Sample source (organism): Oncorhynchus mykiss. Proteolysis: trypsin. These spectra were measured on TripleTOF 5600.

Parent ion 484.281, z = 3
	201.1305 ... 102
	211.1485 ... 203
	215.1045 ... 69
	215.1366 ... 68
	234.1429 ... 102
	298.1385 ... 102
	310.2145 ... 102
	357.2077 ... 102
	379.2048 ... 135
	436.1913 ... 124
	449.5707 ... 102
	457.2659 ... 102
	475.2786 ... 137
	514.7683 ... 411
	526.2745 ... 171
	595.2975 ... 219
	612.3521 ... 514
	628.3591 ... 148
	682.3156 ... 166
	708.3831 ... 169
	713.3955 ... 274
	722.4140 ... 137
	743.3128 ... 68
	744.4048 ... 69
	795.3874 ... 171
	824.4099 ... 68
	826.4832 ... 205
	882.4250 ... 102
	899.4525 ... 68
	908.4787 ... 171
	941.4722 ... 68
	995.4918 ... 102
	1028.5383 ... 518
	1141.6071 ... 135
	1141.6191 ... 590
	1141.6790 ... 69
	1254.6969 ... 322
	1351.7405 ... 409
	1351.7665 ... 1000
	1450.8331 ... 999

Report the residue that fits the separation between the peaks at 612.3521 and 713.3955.
The distance between the peaks is 101.0434, which fits the residue mass of threonine (T), 101.0477.

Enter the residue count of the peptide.
A total of 13 residues.

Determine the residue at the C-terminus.
K = lysine.

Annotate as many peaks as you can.
234.14 y2, 310.21 b3, 357.21 y6^2+, 475.28 y4, 514.77 y9^2+, 612.35 y5, 713.40 y6, 826.48 y7, 1028.54 y9, 1141.62 y10, 1254.70 y11, 1351.77 y12, 1450.83 precursor

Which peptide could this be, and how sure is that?
VPLLSDLTHQISK
How sure: high